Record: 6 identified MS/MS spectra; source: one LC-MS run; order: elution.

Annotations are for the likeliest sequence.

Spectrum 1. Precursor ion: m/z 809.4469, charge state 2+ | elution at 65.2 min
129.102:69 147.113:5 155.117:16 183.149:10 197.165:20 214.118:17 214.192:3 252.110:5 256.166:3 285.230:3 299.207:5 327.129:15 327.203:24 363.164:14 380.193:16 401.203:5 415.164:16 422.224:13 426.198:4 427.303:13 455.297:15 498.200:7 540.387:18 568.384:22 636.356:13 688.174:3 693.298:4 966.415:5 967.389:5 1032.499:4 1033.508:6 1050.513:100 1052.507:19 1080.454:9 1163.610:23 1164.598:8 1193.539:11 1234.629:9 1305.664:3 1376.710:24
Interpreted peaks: y1 +K 147.113 | y4 +SST 422.224 | y6 +TL 636.356 | y10 1050.513 | y12 +AL 1234.629 | y13 +A 1305.664 | y14 +A 1376.710 | b5 455.297 | b6 +L 568.384 | y1-H2O 129.102 | y10-H2O 1032.499 | a2 214.192 | a3 285.230 | a5 427.303 | a6 540.387 | int. AAA 214.118 | int. IAA 256.166 | int. IAAA 327.203 | int. PGME 415.164 | y10-H2O iso1 1033.508
Rank 1: KIAAALPGMETLSSTK
Reliability: confident, 99%
Could also be: none in contention

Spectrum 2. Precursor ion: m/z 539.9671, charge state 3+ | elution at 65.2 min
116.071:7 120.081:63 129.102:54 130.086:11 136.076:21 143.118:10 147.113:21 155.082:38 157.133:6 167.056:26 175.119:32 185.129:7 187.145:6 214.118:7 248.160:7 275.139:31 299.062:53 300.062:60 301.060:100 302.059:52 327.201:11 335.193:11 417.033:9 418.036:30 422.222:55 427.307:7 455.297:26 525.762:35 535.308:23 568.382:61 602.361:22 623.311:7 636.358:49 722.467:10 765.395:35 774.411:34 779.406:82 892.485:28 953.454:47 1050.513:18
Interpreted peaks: y1 +K 147.113 | y2 +T 248.160 | y3 +S 335.193 | y4 +S 422.222 | y5 +L 535.308 | y6 +T 636.358 | y7 +E 765.395 | y9 +GM 953.454 | y10 +P 1050.513 | y10^2+ 525.762 | b5 455.297 | b6 +L 568.382 | b8 +PG 722.467 | y1-H2O 129.102 | y1-NH3 130.086 | y2-NH3^2+ 116.071 | int. AAA 214.118 | int. IAAA 327.201
Rank 1: KIAAALPGMETLSSTK
Reliability: confident, 99%
Could also be: none in contention

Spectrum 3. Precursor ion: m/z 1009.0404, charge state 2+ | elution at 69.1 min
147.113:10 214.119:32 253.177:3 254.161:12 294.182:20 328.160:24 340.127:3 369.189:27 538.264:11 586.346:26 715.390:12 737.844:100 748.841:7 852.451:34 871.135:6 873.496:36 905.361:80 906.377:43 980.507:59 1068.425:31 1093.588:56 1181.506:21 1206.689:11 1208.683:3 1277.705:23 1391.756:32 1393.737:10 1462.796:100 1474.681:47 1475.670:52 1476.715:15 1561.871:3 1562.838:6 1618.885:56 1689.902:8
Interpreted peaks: y1 +K 147.113 | y4 +WRP 586.346 | y5 +E 715.390 | y6 +H 852.451 | y7 +Q 980.507 | y8 +I 1093.588 | y9 +L 1206.689 | y10 +A 1277.705 | y11 +N 1391.756 | y12 +A 1462.796 | y13 +V 1561.871 | y14 +G 1618.885 | y15 +A 1689.902 | b2 +VN 214.119 | b3 +N 328.160 | b6-NH3 538.264 | int. RP 254.161
Rank 1: VNNAGVANALIQHEWRPK
Reliability: confident, 99%
Could also be: none in contention

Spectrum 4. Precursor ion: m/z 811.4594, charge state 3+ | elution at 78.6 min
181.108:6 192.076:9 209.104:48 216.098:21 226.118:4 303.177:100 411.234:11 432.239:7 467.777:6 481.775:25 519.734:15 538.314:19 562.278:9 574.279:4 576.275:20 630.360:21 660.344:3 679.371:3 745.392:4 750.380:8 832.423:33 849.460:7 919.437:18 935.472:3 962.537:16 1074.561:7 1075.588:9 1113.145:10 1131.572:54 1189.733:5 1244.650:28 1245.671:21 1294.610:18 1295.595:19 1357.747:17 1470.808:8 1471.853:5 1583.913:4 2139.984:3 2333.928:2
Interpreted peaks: y2 +QR 303.177 | y5 +LVD 630.360 | y6 +D 745.392 | y7 +S 832.423 | y9 +NK 1074.561 | y10 +G 1131.572 | y11 +I 1244.650 | y12 +L 1357.747 | y12^2+ 679.371 | y13 +I 1470.808 | y14 +I 1583.913 | b2 +AH 209.104 | b7 750.380 | b8 +V 849.460 | b9 +I 962.537 | b9^2+ 481.775 | b10^2+ +I 538.314 | a2 181.108
Rank 1: AHADKNIVIILIGNKSDLVDQR
Reliability: confident, 99%
Could also be: none in contention

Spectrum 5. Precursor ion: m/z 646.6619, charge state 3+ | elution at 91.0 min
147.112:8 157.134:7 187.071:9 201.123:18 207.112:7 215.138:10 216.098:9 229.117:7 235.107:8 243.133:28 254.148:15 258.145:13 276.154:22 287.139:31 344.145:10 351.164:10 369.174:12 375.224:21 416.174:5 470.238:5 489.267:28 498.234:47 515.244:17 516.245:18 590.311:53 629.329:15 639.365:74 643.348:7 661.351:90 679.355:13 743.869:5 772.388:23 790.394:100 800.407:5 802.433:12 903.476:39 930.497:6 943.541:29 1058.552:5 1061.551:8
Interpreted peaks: y1 +K 147.112 | y2 +E 276.154 | y3 +V 375.224 | y4 +N 489.267 | y5 +T 590.311 | y6 +A 661.351 | y7 +E 790.394 | y8 +L 903.476 | y10 +SA 1061.551 | b2 +EG 187.071 | y2-H2O 258.145 | y7-H2O 772.388 | b4-H2O 369.174 | b5-H2O 516.245 | b6-H2O 629.329 | int. LS 201.123 | int. SF-CO 207.112 | int. LE-CO 215.138 | int. TN 216.098 | int. VE 229.117 | int. SF 235.107 | int. LE 243.133 | int. EATN 416.174
Rank 1: EGLSFLETSALEATNVEK
Reliability: confident, 99%
Could also be: none in contention

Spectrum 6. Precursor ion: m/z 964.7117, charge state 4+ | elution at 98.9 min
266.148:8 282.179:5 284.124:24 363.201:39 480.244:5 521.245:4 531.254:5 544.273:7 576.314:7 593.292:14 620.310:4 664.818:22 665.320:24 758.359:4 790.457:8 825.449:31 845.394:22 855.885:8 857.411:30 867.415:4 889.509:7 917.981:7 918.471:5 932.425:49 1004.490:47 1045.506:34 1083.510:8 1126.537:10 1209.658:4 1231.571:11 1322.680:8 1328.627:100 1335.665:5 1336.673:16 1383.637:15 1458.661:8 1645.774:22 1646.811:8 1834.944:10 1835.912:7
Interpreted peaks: y5 758.359 | y6 +S 845.394 | y7 +S 932.425 | y8 +L 1045.506 | y10 +GE 1231.571 | y11 +P 1328.627 | y11^2+ 664.818 | b5 480.244 | b9 867.415 | b15 1645.774 | b19^2+ 1004.490 | b21^2+ +PF 1126.537 | b7-H2O 620.310 | int. PPA 266.148 | int. EPG 284.124 | int. PPPA 363.201 | y11^2+ iso1 665.320
Rank 1: [Gln->pyro-Glu]-QPIGTSAQTDKDYKEPPPAPFFEPGELSSWSFYR
Reliability: fairly confident, 90%
Could also be: none in contention

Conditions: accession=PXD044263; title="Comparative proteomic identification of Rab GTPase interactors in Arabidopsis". Sample species: Arabidopsis thaliana. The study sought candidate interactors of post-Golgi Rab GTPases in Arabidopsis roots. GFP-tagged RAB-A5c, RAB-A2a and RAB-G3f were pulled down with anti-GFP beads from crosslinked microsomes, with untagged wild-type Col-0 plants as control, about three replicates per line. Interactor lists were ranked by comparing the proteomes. Sample conditions: strain: Col-0; material: roots; treatment: naphthyl acetic acid; dose: 5 µM; time: 3 days after treatment (17 days growth); medium: 0.3x Murashige and Skoog, 1% sucrose, liquid; extract: anti-GFP co-immunoprecipitation of crosslinked microsomes. Protease used: trypsin. Measured on Q Exactive.